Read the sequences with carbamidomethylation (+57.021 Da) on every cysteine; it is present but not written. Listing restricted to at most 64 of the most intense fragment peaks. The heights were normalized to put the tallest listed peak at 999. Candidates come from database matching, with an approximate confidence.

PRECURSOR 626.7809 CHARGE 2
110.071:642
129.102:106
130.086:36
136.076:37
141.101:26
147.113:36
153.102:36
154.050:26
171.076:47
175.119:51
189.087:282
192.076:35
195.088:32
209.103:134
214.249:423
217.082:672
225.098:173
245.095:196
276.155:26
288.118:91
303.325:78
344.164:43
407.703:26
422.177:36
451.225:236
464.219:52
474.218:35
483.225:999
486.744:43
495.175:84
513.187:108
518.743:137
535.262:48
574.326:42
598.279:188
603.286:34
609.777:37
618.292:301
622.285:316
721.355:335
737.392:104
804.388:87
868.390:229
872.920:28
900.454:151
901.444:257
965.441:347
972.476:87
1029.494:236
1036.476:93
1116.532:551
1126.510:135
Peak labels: y1 +K at 147.113, y2 +E at 276.155, y4 +GM at 464.219, y6 +GT at 622.285, y7 +V at 721.355, y8 +M(ox) at 868.390, y9 +P at 965.441, y9++ at 483.225, y10 +A at 1036.476, y10++ at 518.743, b2 +SE at 217.082, b3 +A at 288.118, y1-H2O at 129.102, y1-NH3 at 130.086, y8-CH4SO at 804.388, y9-CH4SO at 901.444, y9-CH4SO++ at 451.225, y9-H2O++ at 474.218, y10-CH4SO at 972.476, y10-CH4SO++ at 486.744, a2 at 189.087, int PM(ox) at 245.095, int PM(ox)V at 344.164
First choice: SEAPM(ox)VGTGMEK (near certain, 99%)
Modifications: oxidation on M5 | Theoretical neutral mass: 1251.5475 Da | Precursor error: -0.2 ppm | Cleavages seen: 8 of 11 | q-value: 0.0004 | From protein: DNA-directed RNA polymerase subunit beta (rpoB, B9L7J6) | Position in protein: 708-719 | Measured neutral mass: 1251.547 Da
Probable second peptide in the scan: HSEYYLQSAR, 2+, precursor 627.30. Ions: y1 at 175.119, b2 at 225.098, y5 at 574.326, y6 at 737.392, y7 at 900.454, y8 at 1029.494, y9 at 1116.532

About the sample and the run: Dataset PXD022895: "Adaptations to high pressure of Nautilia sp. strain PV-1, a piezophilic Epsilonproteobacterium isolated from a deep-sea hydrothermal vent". The sample originates from Nautilia sp. PV-1. Sample conditions: strain: PV-1; material: cells; genome: NZ_CP026530. The digestion used trypsin. Spectrometer: Q Exactive HF.